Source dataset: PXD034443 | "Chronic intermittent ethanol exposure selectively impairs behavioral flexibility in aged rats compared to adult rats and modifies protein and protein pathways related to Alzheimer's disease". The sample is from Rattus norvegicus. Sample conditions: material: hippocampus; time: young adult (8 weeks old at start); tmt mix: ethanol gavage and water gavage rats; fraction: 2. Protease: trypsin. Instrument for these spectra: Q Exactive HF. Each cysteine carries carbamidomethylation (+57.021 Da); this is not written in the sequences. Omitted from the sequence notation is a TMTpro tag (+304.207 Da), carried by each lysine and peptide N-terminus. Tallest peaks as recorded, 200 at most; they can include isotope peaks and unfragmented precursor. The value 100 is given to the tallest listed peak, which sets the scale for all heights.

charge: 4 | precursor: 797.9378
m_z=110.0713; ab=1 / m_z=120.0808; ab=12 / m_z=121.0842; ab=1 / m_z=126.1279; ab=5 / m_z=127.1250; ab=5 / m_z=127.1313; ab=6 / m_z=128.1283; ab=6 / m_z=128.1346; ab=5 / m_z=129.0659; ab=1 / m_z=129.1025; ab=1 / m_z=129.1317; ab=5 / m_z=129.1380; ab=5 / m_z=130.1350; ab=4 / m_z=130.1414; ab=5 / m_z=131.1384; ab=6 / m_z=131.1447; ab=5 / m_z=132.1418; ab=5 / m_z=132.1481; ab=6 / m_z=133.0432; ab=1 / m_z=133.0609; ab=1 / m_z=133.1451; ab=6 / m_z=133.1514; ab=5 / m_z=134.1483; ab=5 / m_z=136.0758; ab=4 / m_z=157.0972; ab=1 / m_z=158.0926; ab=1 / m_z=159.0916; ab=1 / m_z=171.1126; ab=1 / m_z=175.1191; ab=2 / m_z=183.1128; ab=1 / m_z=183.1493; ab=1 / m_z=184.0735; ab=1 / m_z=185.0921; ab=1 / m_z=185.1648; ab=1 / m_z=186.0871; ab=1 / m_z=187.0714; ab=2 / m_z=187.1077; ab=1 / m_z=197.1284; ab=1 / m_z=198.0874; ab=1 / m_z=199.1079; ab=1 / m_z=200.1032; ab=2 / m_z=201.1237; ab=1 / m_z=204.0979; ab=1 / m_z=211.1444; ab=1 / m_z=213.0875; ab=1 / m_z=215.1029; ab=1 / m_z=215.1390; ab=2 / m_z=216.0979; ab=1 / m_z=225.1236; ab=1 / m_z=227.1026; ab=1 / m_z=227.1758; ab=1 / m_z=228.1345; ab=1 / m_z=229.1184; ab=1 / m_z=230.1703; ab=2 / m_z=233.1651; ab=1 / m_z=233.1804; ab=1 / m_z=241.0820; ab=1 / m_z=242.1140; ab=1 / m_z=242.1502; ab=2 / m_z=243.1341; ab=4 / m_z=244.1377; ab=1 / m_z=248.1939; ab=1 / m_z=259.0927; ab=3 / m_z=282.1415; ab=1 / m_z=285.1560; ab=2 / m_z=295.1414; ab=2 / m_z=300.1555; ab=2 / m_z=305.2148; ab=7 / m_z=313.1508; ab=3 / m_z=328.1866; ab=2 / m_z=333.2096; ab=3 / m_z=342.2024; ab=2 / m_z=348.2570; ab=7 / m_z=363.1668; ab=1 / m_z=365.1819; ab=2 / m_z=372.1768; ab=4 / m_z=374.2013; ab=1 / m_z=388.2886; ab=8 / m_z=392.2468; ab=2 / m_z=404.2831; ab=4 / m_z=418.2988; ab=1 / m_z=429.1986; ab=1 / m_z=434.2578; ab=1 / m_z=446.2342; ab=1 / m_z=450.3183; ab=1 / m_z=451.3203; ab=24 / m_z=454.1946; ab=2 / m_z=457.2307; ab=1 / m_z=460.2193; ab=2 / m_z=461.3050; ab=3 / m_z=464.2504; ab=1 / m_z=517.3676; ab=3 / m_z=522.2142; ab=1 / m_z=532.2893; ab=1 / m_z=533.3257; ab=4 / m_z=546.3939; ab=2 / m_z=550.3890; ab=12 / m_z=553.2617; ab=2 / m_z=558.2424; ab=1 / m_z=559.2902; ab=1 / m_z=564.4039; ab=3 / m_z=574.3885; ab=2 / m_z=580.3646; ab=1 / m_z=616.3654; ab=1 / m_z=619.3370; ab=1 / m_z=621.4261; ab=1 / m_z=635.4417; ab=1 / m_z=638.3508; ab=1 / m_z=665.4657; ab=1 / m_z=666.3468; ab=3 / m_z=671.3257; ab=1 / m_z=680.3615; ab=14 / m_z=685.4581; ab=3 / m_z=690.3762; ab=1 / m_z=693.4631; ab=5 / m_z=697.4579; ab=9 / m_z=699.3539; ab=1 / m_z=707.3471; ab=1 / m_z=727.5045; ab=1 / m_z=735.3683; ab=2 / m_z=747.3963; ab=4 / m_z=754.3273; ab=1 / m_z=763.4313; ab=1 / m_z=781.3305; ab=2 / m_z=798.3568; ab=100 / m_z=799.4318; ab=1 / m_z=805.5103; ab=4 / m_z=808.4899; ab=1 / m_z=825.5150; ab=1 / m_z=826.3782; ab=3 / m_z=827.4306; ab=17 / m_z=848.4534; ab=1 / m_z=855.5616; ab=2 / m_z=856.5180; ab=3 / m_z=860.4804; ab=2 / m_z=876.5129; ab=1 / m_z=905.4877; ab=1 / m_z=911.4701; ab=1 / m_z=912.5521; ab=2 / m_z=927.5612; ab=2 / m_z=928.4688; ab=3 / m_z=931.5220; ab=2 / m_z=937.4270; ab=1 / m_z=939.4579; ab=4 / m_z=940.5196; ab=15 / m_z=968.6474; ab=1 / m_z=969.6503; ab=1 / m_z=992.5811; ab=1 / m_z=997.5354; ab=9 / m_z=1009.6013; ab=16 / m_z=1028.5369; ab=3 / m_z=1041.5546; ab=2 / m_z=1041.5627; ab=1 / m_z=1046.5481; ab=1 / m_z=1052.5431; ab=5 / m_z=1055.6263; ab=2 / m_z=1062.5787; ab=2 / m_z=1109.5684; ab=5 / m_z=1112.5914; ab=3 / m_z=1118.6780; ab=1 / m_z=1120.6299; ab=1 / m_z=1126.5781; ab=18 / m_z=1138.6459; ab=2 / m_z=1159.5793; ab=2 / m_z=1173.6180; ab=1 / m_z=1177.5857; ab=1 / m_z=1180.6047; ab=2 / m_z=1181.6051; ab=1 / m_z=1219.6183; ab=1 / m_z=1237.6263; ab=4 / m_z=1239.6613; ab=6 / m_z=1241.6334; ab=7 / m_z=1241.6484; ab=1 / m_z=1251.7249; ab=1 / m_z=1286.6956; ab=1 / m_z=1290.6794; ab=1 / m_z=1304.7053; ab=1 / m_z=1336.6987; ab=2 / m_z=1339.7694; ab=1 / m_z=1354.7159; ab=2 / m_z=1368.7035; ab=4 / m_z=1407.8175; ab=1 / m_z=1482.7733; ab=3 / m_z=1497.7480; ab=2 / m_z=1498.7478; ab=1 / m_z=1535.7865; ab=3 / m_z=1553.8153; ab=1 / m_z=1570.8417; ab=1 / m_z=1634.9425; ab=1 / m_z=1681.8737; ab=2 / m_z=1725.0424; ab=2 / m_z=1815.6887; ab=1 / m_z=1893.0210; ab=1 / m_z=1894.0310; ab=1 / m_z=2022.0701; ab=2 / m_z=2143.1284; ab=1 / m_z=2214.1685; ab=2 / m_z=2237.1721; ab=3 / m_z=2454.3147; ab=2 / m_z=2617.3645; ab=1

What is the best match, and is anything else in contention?
EVM(ox)FLGELEEILDVIEPSQFVK
Est. probability: 99%

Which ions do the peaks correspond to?
y1+ = 451.3203, b7+ = 1126.5781, b4+ = 827.4306, y6+ = 1009.6013, b5+ = 940.5196, b3+ = 680.3615, immonium F = 120.0808, y2+ = 550.3890, y3+ = 697.4579, b6+ = 997.5354, intact tag = 305.2148, tag reporter = 132.1481, tag reporter = 127.1313, b8+ = 1239.6613, tag reporter = 133.1451, tag reporter = 128.1283, tag reporter = 131.1384, tag reporter = 133.1514, tag reporter = 126.1279, tag reporter = 131.1447, tag reporter = 129.1380, tag reporter = 129.1317, tag reporter = 130.1414, tag reporter = 127.1250, tag reporter = 132.1418, tag reporter = 134.1483, tag reporter = 128.1346, tag reporter = 130.1350, b2+ = 533.3257, b9+ = 1368.7035, internal EL = 243.1341, internal ELE = 372.1768, internal EE = 259.0927, internal PSQ = 313.1508, internal LGE = 300.1555, internal LDV = 328.1866, internal PSQ-H2O = 295.1414, y7+ = 1138.6459, b10+ = 1497.7480, internal GE = 187.0714, y5+ = 912.5521, b7-CH4SO+ = 1062.5787, internal ILD = 342.2024, internal EL-CO = 215.1390, internal PSQF = 460.2193, a4+ = 799.4318, b1+ = 434.2578, internal SQF = 363.1668, b4-CH4SO+ = 763.4313, y4+ = 825.5150, y4-NH3+ = 808.4899, internal SQ = 216.0979, internal DV = 215.1029, internal PS-CO = 157.0972, internal GELE = 429.1986, b5-CH4SO+ = 876.5129, y8+ = 1251.7249, internal LD = 229.1184, internal PS = 185.0921, internal DV-CO = 187.1077, y7-H2O+ = 1120.6299, immonium F 13C = 121.0842, internal PSQFV = 559.2902, y6-NH3+ = 992.5811, internal LD-CO = 201.1237, b10+ 13C = 1498.7478, internal DVIE = 457.2307, internal IL = 227.1758, internal LG = 171.1126, internal EL-H2O = 225.1236, internal EP-CO = 199.1079, internal SQ-H2O = 198.0874, internal EP = 227.1026, b3-CH4SO+ = 616.3654, b9-CH4SO+ = 1304.7053, internal EL 13C = 244.1377, internal EE-H2O = 241.0820

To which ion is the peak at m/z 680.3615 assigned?
Peak at m/z 680.3615, assigned b3+: the first 3 residues (EVM), charge 1+.